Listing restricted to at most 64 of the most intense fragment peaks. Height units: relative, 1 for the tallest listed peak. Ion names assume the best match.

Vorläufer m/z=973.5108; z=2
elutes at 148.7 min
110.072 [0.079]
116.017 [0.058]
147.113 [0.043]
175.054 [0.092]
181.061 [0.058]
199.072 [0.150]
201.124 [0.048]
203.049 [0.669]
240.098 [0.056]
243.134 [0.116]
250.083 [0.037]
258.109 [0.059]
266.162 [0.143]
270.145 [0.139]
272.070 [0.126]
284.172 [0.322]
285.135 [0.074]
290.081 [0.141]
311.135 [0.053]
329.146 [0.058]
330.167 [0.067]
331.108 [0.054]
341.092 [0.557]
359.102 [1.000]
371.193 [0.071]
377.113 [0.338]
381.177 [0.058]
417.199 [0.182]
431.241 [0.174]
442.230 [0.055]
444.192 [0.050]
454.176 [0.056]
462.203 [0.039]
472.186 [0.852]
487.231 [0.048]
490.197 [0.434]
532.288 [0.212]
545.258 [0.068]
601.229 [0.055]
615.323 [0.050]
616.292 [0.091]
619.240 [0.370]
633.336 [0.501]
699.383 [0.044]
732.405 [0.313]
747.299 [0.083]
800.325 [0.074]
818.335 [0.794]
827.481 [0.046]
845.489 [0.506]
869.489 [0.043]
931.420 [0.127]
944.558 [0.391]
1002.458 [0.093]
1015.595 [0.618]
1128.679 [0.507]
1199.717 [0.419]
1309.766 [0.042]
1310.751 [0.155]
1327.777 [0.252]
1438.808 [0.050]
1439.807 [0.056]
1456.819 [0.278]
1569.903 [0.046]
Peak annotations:
* 147.113 = y_1
* 284.172 = y_2
* 431.241 = y_3
* 532.288 = y_4
* 633.336 = y_5
* 732.405 = y_6
* 845.489 = y_7
* 944.558 = y_8
* 1015.595 = y_9
* 1128.679 = y_10
* 1199.717 = y_11
* 1327.777 = y_12
* 1456.819 = y_13
* 1569.903 = y_14
* 203.049 = b_1
* 290.081 = b_2
* 377.113 = b_3
* 490.197 = b_4
* 619.240 = b_5
* 747.299 = b_6
* 818.335 = b_7
* 931.420 = b_8
* 1002.458 = b_9
* 266.162 = y_2-H2O
* 615.323 = y_5-H2O
* 827.481 = y_7-H2O
* 1309.766 = y_12-H2O
* 1310.751 = y_12-NH3
* 1438.808 = y_13-H2O
* 272.070 = b_2-H2O
* 359.102 = b_3-H2O
* 472.186 = b_4-H2O
* 601.229 = b_5-H2O
* 800.325 = b_7-H2O
* 175.054 = a_1
* 462.203 = a_4
* 201.124 = SL internal
* 240.098 = EQ-H2O internal
* 243.134 = LE internal
* 258.109 = EQ internal
* 285.135 = FH internal
* 311.135 = EQA-H2O internal
* 329.146 = EQA internal
* 330.167 = SLE internal
* 371.193 = LEQ internal
* 417.199 = SSLE internal
* 442.230 = LEQA internal
* 487.231 = TTFH internal
* 110.072 = immonium H
* 1439.807 = y_13-H2O iso1
Sequences that fit:
  [Acetyl]-C[Carbamidomethyl]SSLEQALAVLVTTFHK: 99%
Formula: C86H140N22O27S
Mass error: +4.7 ppm
Intensity explained: 89%
Organism: Homo sapiens
Measured neutral mass: 1945.007 Da
Order not shown by the fragments: none

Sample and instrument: The sample material stems from Homo sapiens. Sample conditions: material: stimulated saliva; extract: LysC and trypsin digest; method: nano-LC C18 reversed phase, Q Exactive HF, top12 DDA HCD. Ions fragmented via HCD.